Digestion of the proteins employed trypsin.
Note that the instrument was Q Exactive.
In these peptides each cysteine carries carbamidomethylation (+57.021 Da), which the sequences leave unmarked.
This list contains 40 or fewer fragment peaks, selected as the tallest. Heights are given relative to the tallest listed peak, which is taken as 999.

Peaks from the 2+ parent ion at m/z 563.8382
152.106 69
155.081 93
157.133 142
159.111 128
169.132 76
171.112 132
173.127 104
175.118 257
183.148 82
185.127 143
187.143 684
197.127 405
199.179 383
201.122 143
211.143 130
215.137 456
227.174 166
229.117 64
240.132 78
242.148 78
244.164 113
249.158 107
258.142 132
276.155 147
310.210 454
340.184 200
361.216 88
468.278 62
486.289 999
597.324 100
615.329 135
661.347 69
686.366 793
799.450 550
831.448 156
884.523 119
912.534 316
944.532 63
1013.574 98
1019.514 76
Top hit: LTLIAEPLEK (99%)
Formula: C52H91N11O16
Matched intensity: 77%
Bond coverage: 7 of 9
Order not fixed by the main ion series: P7-L8, E9-K10
Interpreted peaks:
m/z 276.155: y2+
m/z 486.289: y4+
m/z 615.329: y5+
m/z 686.366: y6+
m/z 799.450: y7+
m/z 912.534: y8+
m/z 1013.574: y9+
m/z 215.137: b2+
m/z 258.142: y2-H2O+
m/z 468.278: y4-H2O+
m/z 597.324: y5-H2O+
m/z 197.127: b2-H2O+
m/z 310.210: b3-H2O+
m/z 187.143: a2+
m/z 157.133: internal-IA-CO
m/z 183.148: internal-PL-CO
m/z 185.127: internal-IA
m/z 199.179: internal-LI-CO
m/z 211.143: internal-PL
m/z 227.174: internal-LI
m/z 340.184: internal-EPL